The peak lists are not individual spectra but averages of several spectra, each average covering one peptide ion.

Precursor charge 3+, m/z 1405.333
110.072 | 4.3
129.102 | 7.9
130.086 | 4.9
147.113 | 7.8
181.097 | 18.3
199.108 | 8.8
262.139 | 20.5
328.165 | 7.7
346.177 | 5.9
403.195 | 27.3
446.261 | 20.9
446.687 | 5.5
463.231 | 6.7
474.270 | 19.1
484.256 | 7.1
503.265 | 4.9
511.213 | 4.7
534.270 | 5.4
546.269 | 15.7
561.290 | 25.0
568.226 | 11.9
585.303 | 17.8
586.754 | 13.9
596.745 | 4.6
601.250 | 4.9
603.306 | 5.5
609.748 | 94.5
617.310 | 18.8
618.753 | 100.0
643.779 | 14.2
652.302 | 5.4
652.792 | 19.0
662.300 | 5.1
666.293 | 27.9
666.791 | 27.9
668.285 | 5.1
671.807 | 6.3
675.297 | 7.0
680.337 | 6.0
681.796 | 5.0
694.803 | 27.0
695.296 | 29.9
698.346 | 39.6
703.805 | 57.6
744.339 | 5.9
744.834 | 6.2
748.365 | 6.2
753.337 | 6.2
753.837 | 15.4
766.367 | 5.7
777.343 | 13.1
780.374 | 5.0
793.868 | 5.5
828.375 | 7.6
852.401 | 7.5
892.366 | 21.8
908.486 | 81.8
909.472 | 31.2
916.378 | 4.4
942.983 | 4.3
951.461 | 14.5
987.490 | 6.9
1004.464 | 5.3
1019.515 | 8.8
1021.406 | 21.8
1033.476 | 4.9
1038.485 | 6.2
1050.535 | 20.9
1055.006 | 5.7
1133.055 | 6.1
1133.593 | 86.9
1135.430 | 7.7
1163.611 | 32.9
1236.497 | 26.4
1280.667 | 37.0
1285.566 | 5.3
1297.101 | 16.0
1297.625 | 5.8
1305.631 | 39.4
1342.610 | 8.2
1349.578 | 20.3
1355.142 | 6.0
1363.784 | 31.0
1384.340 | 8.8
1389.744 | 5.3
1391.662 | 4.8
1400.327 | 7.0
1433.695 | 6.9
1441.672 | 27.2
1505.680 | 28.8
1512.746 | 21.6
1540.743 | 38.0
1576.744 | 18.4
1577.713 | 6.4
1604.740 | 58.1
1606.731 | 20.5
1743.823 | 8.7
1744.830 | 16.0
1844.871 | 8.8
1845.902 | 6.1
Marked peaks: 147.113 [y1], 262.139 [y2], 446.261 [y4], 561.290 [y5], 698.346 [y6], 908.486 [y8], 1133.593 [y10], 1280.667 [y11], 1743.823 [y15], 1844.871 [y16], 1004.464 [y17++], 1055.006 [y18++], 1133.055 [y20++], 1305.631 [y23++], 1355.142 [y24++], 546.269 [b4], 617.310 [b5], 777.343 [b6], 892.366 [b7], 446.687 [b7++], 1021.406 [b8], 511.213 [b8++], 568.226 [b9++], 1236.497 [b10], 618.753 [b10++], 1349.578 [b11], 675.297 [b11++], 703.805 [b12++], 1505.680 [b13], 753.337 [b13++], 1604.740 [b14], 129.102 [y1-H2O], 130.086 [y1-NH3], 680.337 [y6-H2O], 1019.515 [y9-NH3], 1297.101 [y23-NH3++], 828.375 [b7-CH4SO], 609.748 [b10-H2O++], 666.293 [b11-H2O++], 666.791 [b11-NH3++], 1342.610 [b12-CH4SO], 694.803 [b12-H2O++], 695.296 [b12-NH3++], 1441.672 [b13-CH4SO], 744.339 [b13-H2O++], 744.834 [b13-NH3++], 1540.743 [b14-CH4SO], 793.868 [b14-H2O++], 1576.744 [a14], 181.097 [int(PT-H2O)], 199.108 [int(PT)], 328.165 [int(PTF-H2O)], 346.177 [int(PTF)], 403.195 [int(PTFG)], 463.231 [int(PLHD)], 534.270 [int(PLHDA)], 603.306 [int(PTFGVT)], 110.072 [immonium H], 1744.830 [y15 isotope], 1845.902 [y16 isotope]
Best hit: RM[Oxidation]IEAC[Carbamidomethyl]DENTIGVVPTFGVTYTGNYEFPQPLHDALDK
Probability: 0.99
Molecular formula: C186H281N47O61S2
Calculated monoisotopic mass: 4212.9772 Da
Share of listed intensity explained: 75%

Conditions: Species of origin: Escherichia coli. Note that fragmentation was by HCD.